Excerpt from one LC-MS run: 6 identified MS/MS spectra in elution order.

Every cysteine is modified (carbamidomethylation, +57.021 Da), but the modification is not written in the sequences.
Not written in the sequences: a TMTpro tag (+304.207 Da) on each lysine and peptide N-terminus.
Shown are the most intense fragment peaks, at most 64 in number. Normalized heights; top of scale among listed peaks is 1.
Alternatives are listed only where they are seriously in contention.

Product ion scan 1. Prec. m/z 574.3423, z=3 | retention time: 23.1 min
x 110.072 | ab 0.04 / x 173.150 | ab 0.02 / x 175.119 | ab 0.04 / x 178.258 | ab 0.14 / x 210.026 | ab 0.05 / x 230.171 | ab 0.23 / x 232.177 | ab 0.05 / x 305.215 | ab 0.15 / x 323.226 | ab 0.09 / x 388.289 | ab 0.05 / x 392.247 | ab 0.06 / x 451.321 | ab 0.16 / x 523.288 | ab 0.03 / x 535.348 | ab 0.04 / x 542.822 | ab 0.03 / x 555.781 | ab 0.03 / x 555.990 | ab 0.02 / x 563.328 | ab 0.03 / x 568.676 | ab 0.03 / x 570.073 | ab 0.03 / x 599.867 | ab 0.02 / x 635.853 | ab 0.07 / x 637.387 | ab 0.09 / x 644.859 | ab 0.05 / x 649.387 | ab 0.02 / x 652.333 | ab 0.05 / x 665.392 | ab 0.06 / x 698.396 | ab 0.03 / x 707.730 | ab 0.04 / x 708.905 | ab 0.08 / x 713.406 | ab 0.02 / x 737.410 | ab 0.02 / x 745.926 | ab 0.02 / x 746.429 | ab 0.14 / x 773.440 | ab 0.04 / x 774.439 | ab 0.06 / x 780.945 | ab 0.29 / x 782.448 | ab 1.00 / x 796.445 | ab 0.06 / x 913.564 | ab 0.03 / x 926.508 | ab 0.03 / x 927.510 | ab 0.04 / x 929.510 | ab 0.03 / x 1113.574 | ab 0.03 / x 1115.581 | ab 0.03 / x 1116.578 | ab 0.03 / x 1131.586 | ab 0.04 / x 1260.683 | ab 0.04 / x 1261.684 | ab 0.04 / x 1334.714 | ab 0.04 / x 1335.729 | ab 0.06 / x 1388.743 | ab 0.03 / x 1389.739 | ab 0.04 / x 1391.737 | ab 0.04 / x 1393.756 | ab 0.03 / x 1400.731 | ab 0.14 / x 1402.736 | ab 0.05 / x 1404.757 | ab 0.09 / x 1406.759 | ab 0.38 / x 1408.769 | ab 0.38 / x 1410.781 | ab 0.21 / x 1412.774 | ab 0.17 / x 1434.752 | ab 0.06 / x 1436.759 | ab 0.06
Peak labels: y1 = 451.321, y3 = 637.387, y4 2+ = 535.348, y5 2+ = 599.867, y6 2+ = 665.392, b1 = 392.247, b2 = 523.288, b3 = 652.333, b4 2+ = 542.822, b6 2+ = 635.853, intact tag = 305.215
Best hit: SMEKGEK
Posterior probability: 90%
Could also be: -
PTMs: only the fixed ones; Calculated monoisotopic mass: 1720.0011 Da; Protein: Uncharacterized protein C1orf198 homolog (Q8C3W1)

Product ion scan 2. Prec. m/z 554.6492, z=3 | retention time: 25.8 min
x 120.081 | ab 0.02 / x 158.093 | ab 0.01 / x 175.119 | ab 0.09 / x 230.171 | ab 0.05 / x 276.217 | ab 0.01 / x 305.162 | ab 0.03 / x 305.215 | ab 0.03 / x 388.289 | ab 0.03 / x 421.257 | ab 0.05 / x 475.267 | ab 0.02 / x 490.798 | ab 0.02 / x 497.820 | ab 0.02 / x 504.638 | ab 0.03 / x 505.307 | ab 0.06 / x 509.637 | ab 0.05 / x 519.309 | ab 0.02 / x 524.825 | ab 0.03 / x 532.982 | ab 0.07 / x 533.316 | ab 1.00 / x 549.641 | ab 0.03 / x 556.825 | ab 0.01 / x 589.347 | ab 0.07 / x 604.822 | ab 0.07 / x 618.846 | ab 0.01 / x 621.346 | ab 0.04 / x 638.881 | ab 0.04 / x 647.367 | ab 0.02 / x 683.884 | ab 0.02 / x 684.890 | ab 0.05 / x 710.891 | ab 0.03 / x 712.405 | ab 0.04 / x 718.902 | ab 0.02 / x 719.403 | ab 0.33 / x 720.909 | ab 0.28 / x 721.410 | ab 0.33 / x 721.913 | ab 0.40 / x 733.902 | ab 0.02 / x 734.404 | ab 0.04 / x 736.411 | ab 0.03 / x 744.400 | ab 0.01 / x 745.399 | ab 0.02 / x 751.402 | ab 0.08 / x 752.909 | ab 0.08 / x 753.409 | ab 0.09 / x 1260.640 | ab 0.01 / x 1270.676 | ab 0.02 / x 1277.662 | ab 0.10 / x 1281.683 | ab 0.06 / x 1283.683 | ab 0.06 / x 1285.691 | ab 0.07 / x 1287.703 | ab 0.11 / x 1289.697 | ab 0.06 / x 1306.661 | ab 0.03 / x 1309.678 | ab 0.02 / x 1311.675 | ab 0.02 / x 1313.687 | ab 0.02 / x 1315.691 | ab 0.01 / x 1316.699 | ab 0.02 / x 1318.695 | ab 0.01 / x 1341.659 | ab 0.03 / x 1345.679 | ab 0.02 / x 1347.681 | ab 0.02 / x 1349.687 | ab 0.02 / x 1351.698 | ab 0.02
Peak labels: y1 = 175.119, y3 = 421.257, b5 2+ = 556.825, b6 2+ = 621.346, y1-NH3 = 158.093, y2-NH3 = 305.162, y8-NH3 = 1283.683, a3 = 505.307, p-CH4SO 3+ = 533.316, immonium F = 120.081, intact tag = 305.215
Best hit: GGNM(+15.99)KEVFR
Posterior probability: 90%
Could also be: -
PTMs: oxidation on M4; Calculated monoisotopic mass: 1660.9216 Da; Protein: Creatine kinase M-type (Ckm, P07310)

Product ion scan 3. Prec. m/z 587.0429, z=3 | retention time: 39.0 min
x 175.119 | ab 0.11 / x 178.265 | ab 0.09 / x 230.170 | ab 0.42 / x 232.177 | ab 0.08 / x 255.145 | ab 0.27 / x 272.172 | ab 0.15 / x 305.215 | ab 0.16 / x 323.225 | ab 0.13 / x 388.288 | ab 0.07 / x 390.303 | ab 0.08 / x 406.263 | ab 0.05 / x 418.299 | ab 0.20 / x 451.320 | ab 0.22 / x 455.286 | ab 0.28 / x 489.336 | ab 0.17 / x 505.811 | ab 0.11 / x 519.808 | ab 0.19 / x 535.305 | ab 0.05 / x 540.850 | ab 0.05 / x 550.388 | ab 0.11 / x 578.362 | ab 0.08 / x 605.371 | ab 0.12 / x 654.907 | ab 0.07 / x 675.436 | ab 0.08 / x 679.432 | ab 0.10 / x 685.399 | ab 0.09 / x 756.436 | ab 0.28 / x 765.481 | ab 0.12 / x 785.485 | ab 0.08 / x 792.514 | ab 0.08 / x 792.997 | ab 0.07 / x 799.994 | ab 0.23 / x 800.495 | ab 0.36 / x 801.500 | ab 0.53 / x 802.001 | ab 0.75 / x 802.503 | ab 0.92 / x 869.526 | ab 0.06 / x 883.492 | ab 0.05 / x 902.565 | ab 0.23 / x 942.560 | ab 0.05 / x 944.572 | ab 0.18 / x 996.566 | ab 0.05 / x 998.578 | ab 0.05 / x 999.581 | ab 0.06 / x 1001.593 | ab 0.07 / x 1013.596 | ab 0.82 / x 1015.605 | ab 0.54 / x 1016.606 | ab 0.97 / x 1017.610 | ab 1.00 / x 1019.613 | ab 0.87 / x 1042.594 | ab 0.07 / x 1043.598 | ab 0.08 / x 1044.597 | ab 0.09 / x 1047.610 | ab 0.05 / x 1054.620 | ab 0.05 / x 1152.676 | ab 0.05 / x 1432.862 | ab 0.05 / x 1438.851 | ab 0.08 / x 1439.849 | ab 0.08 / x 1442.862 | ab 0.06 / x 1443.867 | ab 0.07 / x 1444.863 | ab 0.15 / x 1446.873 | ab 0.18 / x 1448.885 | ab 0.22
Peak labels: y1 = 451.320, y2 = 550.388, y3 = 679.432, y4 = 792.514, b1 = 406.263, b2 = 535.305, b4 2+ = 540.850, b5 2+ = 605.371, b6 2+ = 654.907, intact tag = 305.215
Best hit: TEKIEVK
Posterior probability: 90%
Could also be: -
PTMs: only the fixed ones; Calculated monoisotopic mass: 1758.1073 Da; Protein: Large ribosomal subunit protein mL39 (Mrpl39, Q9JKF7)
Likely also present: LAVSQVPR (2+, m/z 587.37): y1 = 175.119, y2 = 272.172, b2 = 489.336, b4 = 675.436, y6 = 685.399, y7 = 756.436, b6 = 902.565

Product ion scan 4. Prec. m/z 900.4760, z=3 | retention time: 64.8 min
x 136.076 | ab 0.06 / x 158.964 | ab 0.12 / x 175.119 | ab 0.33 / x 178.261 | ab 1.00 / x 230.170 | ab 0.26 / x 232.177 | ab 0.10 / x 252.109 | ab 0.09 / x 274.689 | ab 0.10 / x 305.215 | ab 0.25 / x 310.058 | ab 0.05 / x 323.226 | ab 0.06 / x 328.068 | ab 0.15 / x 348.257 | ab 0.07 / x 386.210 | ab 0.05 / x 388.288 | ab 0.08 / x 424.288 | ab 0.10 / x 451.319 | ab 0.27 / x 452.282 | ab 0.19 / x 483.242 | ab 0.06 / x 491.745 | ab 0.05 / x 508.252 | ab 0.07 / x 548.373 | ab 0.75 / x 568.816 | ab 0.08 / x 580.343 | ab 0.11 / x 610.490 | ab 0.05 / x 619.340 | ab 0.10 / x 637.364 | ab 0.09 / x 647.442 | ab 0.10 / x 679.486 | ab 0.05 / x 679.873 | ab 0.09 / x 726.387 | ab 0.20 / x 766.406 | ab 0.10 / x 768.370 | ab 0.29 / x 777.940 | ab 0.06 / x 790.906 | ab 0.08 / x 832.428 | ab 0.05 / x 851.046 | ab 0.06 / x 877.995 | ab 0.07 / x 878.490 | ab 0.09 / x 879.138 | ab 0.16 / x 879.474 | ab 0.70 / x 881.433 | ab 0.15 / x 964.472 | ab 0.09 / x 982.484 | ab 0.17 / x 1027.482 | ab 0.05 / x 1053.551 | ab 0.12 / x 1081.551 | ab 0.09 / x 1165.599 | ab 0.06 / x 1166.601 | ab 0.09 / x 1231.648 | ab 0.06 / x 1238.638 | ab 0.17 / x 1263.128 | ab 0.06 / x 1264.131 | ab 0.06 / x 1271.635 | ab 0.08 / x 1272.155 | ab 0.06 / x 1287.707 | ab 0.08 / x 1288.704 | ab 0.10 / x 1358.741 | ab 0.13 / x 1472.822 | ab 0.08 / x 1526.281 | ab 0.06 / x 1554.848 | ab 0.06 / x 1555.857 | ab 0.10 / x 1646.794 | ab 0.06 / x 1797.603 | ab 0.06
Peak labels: y1 = 175.119, y4 = 508.252, y6 = 768.370, y8 = 1287.707, y9 = 1358.741, y9 2+ = 679.873, b1 = 452.282, b2 = 580.343, b3 = 637.364, b4 = 766.406, b5 = 881.433, b6 = 982.484, b7 = 1081.551, b6-H2O = 964.472, a1 = 424.288, a7 = 1053.551, p-CH4SO 3+ = 879.138, immonium Y = 136.076, intact tag = 305.215, y8 13C = 1288.704
Best hit: FQGEDTVM(+15.99)IASKPYAFDR
Posterior probability: 99%
Could also be: -
PTMs: oxidation on M8; Calculated monoisotopic mass: 2698.3922 Da; Protein: Kinesin-1 heavy chain (Kif5b, Q61768)

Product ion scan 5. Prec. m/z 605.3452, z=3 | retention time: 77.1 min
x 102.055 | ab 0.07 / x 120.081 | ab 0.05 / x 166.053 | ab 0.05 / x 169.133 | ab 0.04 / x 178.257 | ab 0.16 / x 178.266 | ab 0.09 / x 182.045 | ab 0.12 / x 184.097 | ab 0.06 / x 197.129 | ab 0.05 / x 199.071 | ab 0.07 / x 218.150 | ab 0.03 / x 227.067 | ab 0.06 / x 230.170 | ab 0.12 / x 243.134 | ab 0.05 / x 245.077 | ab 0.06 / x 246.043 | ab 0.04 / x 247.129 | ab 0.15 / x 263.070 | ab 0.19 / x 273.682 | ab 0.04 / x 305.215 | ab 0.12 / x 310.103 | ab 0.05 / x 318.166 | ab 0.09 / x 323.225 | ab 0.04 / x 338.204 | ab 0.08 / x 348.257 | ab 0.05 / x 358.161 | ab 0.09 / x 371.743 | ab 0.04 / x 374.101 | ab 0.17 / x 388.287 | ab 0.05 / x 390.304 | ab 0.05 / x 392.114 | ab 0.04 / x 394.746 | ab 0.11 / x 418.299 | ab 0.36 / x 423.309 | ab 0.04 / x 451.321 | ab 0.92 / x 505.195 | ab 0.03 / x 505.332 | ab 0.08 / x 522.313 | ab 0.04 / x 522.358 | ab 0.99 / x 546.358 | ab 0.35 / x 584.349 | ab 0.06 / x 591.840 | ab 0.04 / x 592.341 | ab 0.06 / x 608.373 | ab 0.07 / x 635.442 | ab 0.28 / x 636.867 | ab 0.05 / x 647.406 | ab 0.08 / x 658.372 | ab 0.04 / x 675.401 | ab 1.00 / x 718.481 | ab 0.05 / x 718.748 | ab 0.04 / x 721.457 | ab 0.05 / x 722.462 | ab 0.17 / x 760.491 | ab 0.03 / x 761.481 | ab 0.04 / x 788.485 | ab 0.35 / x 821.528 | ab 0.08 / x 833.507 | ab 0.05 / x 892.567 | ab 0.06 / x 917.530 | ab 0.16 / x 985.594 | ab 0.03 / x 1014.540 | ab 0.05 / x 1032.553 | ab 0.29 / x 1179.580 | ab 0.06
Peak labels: y1 = 451.321, y2 = 522.358, y3 = 635.442, b1 = 418.299, b2 = 546.358, b3 = 675.401, b4 = 788.485, b5 = 917.530, b6 = 1032.553, b7 = 1179.580, y2-NH3 = 505.332, y4-CH4SO = 718.481, y5-CH4SO = 833.507, b3-NH3 = 658.372, b6-H2O = 1014.540, a1 = 390.304, a3 = 647.406, a4 = 760.491, internal ED-H2O = 227.067, internal EL = 243.134, internal ED = 245.077, internal DM(+15.99) = 263.070, internal LED = 358.161, internal EDM(+15.99)-H2O = 374.101, internal EDM(+15.99) = 392.114, internal LEDM(+15.99) = 505.195, immonium E = 102.055, intact tag = 305.215
Best hit: IQELEDM(+15.99)LAK
Posterior probability: 99%
Could also be: -
PTMs: oxidation on M7; Calculated monoisotopic mass: 1813.0152 Da; Protein: Lamin-B1 (Lmnb1, P14733)

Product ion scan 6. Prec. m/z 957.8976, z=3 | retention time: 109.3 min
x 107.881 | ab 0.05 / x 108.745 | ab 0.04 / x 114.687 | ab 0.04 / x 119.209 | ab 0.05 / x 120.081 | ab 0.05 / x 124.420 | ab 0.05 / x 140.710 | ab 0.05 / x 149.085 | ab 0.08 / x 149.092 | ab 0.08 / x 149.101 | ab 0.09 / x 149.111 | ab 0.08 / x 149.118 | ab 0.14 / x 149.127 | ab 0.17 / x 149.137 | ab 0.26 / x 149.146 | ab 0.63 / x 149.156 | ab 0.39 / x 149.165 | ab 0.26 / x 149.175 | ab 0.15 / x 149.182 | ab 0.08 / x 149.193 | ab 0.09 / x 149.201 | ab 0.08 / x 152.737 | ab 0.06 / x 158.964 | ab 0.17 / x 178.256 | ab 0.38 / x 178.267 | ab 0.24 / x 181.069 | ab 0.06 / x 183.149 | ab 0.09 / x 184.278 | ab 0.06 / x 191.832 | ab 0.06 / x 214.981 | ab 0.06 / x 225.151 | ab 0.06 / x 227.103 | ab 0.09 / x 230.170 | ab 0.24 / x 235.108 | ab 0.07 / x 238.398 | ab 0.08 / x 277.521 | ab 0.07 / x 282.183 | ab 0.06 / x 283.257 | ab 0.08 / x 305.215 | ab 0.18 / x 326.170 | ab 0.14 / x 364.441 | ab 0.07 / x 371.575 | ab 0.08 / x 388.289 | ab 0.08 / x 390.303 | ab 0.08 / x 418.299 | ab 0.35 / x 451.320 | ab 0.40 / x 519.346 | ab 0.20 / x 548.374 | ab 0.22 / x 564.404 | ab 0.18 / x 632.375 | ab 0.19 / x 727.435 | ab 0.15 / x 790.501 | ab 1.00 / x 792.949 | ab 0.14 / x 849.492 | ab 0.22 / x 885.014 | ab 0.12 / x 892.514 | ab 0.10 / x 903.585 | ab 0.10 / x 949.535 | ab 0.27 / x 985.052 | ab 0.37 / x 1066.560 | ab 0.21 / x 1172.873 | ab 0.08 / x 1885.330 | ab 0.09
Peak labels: y1 = 451.320, y2 = 564.404, y4 = 790.501, y5 = 903.585, b1 = 418.299, b2 = 519.346, b5 = 892.514, b7 2+ = 727.435, b8 2+ = 792.949, b9 2+ = 849.492, b10 2+ = 885.014, b11 2+ = 949.535, b12 2+ = 985.052, a1 = 390.303, internal AIP = 282.183, internal PFEEKM = 1066.560, immonium F = 120.081, intact tag = 305.215
Best hit: ITPFEEKMIAEAIPELK
Posterior probability: 99%
Could also be: -
PTMs: only the fixed ones; Calculated monoisotopic mass: 2870.6649 Da; Protein: Malate dehydrogenase, mitochondrial (Mdh2, P08249)

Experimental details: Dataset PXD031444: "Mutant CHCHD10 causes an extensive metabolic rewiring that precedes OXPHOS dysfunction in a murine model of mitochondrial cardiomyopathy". The sample was taken from Mus musculus. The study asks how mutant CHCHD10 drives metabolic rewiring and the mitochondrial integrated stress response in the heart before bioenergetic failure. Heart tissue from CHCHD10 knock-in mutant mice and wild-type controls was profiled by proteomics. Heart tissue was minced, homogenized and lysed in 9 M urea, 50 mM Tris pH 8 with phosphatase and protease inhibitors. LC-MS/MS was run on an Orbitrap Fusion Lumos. Experimental condition: material: heart. The peptides come from proteins digested with trypsin. Note that the data were acquired on Orbitrap Fusion Lumos with HCD fragmentation.